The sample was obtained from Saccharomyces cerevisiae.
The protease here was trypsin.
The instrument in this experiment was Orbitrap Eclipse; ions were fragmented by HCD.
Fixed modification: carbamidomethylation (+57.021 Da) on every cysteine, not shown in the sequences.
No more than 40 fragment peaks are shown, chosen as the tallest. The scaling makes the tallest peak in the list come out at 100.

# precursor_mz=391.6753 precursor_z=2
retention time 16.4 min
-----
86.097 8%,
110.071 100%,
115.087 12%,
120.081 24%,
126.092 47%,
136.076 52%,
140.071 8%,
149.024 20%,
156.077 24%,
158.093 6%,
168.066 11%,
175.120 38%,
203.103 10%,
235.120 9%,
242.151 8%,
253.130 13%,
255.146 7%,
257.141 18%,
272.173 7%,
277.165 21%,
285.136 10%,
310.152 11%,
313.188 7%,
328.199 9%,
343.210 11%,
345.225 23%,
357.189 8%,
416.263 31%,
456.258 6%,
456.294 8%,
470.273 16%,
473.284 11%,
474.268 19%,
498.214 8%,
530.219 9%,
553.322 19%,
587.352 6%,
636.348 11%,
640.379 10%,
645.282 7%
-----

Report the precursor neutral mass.
Neutral mass: 781.336 Da; formula: (m/z − 1.00728) × 2.

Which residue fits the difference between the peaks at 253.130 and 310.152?
The distance between the peaks is 57.022, which fits the residue mass of glycine (G), 57.021.

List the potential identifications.
HFGMGPH
Match probability: 98%

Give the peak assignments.
imm H 110.071; imm F 120.081; y1 156.077; y2-H2O 235.120; y2 253.130; a2 257.141; b2 285.136; y3 310.152; y5 498.214; b5 530.219; y6 645.282

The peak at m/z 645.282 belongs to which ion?
The signal at m/z 645.282 is annotated y6: the last 6 residues (FGMGPH), charge 1+.

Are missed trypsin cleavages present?
No missed sites.